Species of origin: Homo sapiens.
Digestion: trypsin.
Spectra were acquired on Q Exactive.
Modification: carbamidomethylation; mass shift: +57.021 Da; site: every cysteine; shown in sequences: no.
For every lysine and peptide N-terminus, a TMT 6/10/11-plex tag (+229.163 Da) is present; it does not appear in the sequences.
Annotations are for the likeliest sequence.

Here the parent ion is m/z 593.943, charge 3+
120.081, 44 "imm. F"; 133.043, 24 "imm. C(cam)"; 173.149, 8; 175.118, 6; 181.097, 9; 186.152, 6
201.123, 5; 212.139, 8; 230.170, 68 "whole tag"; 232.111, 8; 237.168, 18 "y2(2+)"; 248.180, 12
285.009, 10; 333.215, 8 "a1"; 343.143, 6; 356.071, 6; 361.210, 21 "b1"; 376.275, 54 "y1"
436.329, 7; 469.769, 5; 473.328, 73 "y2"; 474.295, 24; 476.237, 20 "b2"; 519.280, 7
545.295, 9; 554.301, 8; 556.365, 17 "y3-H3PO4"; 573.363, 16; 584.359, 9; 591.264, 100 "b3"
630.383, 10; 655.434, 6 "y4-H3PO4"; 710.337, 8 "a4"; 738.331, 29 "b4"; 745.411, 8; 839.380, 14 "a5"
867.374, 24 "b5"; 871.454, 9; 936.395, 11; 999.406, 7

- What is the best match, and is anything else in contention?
  MDDFECVT[Phospho]PK
Confidence in the match: secure, 99%
Lower-ranked matches: none found

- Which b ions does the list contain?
  b1, b2, b3, b4 and b5.